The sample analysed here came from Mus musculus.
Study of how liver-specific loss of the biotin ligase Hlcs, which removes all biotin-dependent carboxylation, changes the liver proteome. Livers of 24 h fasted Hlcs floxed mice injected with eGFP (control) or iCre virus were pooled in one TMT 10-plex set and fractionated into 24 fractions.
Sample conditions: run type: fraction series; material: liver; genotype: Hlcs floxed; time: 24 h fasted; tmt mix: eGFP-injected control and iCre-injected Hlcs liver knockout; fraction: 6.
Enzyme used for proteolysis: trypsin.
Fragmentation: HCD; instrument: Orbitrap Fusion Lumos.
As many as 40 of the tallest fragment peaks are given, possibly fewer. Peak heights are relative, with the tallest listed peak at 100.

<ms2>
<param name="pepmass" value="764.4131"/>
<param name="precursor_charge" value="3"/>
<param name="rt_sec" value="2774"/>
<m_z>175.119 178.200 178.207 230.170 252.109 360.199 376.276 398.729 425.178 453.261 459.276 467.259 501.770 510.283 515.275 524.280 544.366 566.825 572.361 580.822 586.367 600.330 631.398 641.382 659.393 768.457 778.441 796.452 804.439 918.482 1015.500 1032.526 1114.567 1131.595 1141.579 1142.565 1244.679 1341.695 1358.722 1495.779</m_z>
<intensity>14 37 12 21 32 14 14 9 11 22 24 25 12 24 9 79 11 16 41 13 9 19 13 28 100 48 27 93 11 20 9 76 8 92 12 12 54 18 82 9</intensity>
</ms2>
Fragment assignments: 175.12 = y1; 360.20 = y3; 586.37 = y5; 804.44 = y7; 918.48 = y8; 1032.53 = y9; 1131.60 = y10; 1244.68 = y11; 1358.72 = y12; 1495.78 = y13; 459.28 = b3; 572.36 = b4; 659.39 = b5; 796.45 = b6; 398.73 = b6++; 467.26 = b7++; 524.28 = b8++; 580.82 = b9++; 1015.50 = y9-NH3; 1114.57 = y10-NH3; 1341.70 = y12-NH3; 641.38 = b5-H2O; 778.44 = b6-H2O; 515.28 = b8-H2O++; 544.37 = a4; 631.40 = a5; 768.46 = a6; 252.11 = int. HN; 230.17 = whole tag
Rank 1: [+229.1629]-GATLSHHNIVNNSMLIGQR [confident, 99%]
Modified residues: a TMT 6/10/11-plex tag on the N-terminus
Molecular formula: C94[13C]4H164N31[15N]O29S
Backbone bonds with an ion: 13 of 18
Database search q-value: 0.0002